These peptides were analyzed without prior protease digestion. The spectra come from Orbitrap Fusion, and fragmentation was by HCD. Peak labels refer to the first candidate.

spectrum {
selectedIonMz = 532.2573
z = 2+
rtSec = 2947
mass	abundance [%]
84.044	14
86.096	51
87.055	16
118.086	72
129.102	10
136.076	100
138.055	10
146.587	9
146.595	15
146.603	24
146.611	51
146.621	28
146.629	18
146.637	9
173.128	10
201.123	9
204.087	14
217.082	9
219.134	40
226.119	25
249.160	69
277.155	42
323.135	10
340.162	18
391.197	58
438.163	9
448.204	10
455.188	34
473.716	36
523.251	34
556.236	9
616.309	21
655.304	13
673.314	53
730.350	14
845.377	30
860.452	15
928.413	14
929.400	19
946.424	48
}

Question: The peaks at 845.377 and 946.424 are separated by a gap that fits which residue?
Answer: That is a gap of 101.047, so it matches threonine (T) (residue mass 101.048).

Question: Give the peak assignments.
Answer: 84.044 Imm-Q-NH3 | 86.096 Imm-L/I | 87.055 Imm-N | 118.086 y1 | 136.076 Imm-Y | 201.123 y2-H2O | 217.082 internal DT | 219.134 y2 | 226.119 internal PQ | 249.160 a2 | 277.155 b2 | 340.162 internal NPQ | 391.197 b3 | 448.204 y4 | 455.188 internal PQND | 523.251 prec-H2O++ | 556.236 internal PQNDT | 616.309 b5 | 655.304 y6-H2O | 673.314 y6 | 730.350 b6 | 845.377 b7 | 928.413 b8-H2O | 929.400 b8-NH3 | 946.424 b8

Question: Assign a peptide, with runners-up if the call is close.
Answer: YLNPQNDTV [firm]

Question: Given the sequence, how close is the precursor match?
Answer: The mass error is +1.7 ppm, as the calculated m/z is 532.2564.

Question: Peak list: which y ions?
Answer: y1, y2, y4 and y6.